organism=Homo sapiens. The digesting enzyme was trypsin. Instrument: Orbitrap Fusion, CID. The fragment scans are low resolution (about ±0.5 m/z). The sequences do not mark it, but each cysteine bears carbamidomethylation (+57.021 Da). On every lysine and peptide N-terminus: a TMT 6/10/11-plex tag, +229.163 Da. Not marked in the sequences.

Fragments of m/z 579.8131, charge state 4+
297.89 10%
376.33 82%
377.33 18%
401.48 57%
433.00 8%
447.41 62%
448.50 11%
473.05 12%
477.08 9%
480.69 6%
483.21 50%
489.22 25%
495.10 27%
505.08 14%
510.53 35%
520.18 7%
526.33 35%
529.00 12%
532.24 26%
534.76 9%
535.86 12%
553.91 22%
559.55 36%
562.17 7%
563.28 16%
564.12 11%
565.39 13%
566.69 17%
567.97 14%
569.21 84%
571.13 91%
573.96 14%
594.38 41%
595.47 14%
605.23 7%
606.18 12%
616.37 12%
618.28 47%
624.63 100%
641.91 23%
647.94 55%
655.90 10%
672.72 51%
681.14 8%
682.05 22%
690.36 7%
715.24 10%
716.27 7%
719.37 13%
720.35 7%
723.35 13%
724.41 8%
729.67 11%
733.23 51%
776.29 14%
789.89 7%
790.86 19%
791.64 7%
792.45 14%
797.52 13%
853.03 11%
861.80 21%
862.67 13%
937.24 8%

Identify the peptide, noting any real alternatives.
LGEGEGSM(ox)TKEEFAK 99%

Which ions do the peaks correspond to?
376.33: y1+ +K, 447.41: y2+ +A, 594.38: y3+ +F, 297.89: y3++, 723.35: y4+ +E, 655.90: y7++ +TKE, 729.67: y8++ +M(ox), 715.24: b5+, 733.23: b10++, 797.52: b11++ +E, 377.33: y1+ isotope, 448.50: y2+ isotope, 595.47: y3+ isotope, 724.41: y4+ isotope